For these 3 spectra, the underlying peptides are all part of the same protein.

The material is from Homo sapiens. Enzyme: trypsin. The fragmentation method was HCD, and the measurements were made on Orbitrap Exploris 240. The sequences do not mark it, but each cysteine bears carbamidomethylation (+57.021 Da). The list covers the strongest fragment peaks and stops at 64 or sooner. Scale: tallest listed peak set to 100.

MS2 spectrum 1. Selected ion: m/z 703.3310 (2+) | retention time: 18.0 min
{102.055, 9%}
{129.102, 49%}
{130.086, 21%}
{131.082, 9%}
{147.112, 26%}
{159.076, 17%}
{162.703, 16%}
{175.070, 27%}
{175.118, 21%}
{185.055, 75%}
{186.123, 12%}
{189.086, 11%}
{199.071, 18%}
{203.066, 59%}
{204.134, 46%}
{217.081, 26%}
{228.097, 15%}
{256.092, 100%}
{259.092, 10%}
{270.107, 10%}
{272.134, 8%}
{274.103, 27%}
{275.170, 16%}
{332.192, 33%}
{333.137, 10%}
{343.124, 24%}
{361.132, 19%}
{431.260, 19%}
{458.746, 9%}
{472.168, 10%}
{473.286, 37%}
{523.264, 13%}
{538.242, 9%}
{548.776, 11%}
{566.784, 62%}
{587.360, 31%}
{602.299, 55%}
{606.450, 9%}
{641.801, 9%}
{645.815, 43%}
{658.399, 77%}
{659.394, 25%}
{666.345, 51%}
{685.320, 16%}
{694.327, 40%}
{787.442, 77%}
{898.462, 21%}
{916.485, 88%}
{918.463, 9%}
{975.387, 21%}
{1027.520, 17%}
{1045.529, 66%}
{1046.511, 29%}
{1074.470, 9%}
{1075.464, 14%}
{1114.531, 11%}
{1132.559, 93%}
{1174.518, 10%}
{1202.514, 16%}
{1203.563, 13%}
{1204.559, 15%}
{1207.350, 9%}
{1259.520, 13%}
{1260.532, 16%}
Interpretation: DSASEEEARVGAGK (prob. 0.99)
Fragment ions: 147.112 = y1 +K, 204.134 = y2 +G, 275.170 = y3 +A, 332.192 = y4 +G, 431.260 = y5 +V, 587.360 = y6 +R, 658.399 = y7 +A, 787.442 = y8 +E, 916.485 = y9 +E, 458.746 = y9++, 1045.529 = y10 +E, 523.264 = y10++, 1132.559 = y11 +S, 566.784 = y11++, 602.299 = y12++ +A, 645.815 = y13++ +S, 203.066 = b2 +DS, 274.103 = b3 +A, 361.132 = b4 +S, 975.387 = b9, 1074.470 = b10 +V, 1202.514 = b12 +GA, 129.102 = y1-H2O, 130.086 = y1-NH3, 186.123 = y2-H2O, 898.462 = y9-H2O, 1027.520 = y10-H2O, 1114.531 = y11-H2O, 185.055 = b2-H2O, 256.092 = b3-H2O, 343.124 = b4-H2O, 472.168 = b5-H2O, 175.070 = a2, 333.137 = a4, 694.327 = parent-H2O++, 131.082 = int SA-CO, 159.076 = int SA, 189.086 = int SE-CO, 199.071 = int SE-H2O, 217.081 = int SE, 259.092 = int EE, 102.055 = immonium E

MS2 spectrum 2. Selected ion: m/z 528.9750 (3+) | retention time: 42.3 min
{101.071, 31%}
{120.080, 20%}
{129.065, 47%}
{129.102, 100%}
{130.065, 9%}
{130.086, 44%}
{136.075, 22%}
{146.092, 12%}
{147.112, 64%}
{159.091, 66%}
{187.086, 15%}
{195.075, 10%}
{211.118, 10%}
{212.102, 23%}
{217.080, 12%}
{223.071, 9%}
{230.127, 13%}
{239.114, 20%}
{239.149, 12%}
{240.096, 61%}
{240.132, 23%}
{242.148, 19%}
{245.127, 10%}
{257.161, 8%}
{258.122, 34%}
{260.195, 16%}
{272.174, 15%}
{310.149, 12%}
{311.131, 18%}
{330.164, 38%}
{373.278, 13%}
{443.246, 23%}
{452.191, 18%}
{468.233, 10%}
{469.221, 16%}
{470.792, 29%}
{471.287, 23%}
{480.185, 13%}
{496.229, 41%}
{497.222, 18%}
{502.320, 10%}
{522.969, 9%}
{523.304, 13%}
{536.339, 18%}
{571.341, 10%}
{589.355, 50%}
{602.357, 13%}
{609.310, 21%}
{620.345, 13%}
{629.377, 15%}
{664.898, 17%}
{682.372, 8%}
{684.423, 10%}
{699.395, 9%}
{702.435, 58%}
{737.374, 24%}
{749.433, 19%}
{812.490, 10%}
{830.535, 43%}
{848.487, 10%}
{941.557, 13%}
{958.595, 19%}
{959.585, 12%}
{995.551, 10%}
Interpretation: QQAWIQKISELIK (prob. 0.99)
Fragment ions: 147.112 = y1 +K, 260.195 = y2 +I, 373.278 = y3 +L, 502.320 = y4 +E, 589.355 = y5 +S, 702.435 = y6 +I, 830.535 = y7 +K, 958.595 = y8 +Q, 536.339 = y9++ +I, 629.377 = y10++ +W, 664.898 = y11++ +A, 129.102 = y1-H2O, 130.086 = y1-NH3, 571.341 = y5-H2O, 684.423 = y6-H2O, 941.557 = y8-NH3, 470.792 = y8-H2O++, 471.287 = y8-NH3++, 239.114 = b2-H2O, 240.096 = b2-NH3, 310.149 = b3-H2O, 311.131 = b3-NH3, 496.229 = b4-H2O, 609.310 = b5-H2O, 737.374 = b6-H2O, 101.071 = a1, 522.969 = parent-H2O+++, 217.080 = int SE, 230.127 = int AW-CO, 242.148 = int IQ, 257.161 = int QK, 258.122 = int AW, 330.164 = int ISE, 443.246 = int ISEL, 159.091 = immonium W, 523.304 = parent-H2O+++ isotope

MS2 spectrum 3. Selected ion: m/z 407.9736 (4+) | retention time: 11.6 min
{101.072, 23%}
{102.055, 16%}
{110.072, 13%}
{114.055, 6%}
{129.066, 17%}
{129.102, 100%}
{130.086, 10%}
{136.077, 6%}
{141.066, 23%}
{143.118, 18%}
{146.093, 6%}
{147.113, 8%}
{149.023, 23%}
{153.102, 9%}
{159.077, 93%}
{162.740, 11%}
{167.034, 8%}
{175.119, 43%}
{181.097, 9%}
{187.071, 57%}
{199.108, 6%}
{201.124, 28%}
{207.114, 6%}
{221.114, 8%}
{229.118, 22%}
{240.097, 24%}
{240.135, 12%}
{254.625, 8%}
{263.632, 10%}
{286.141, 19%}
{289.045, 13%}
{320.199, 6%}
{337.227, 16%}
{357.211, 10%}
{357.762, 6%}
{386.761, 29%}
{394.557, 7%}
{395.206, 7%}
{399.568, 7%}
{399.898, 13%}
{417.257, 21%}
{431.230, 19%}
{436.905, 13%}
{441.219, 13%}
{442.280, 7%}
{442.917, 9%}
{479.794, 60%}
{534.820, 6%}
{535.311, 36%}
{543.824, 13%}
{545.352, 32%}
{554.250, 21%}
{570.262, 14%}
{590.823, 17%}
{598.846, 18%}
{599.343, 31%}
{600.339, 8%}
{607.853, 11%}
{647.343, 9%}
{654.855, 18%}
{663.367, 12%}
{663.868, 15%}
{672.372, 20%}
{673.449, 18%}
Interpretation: DAVEQQGEVKKNKR (prob. 0.99)
Fragment ions: 175.119 = y1 +R, 417.257 = y3 +NK, 545.352 = y4 +K, 673.449 = y5 +K, 337.227 = y5++, 386.761 = y6++ +V, 479.794 = y8++ +GE, 320.199 = y8+++, 543.824 = y9++ +Q, 607.853 = y10++ +Q, 672.372 = y11++ +E, 187.071 = b2 +DA, 286.141 = b3 +V, 442.280 = y7-H2O++, 534.820 = y9-H2O++, 535.311 = y9-NH3++, 598.846 = y10-H2O++, 599.343 = y10-NH3++, 663.367 = y11-H2O++, 159.077 = a2, 201.124 = int VE-CO, 229.118 = int VE, 357.211 = int EVK, 101.072 = immonium Q, 102.055 = immonium E, 663.868 = y11-H2O++ isotope

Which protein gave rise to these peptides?
Cell growth-regulating nucleolar protein (LYAR, Q9NX58).

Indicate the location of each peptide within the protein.
QQAWIQKISELIK (74-86), DAVEQQGEVKKNKR (176-189), DSASEEEARVGAGK (257-270).

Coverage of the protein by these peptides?
Of 379 residues, they cover 41 (11%).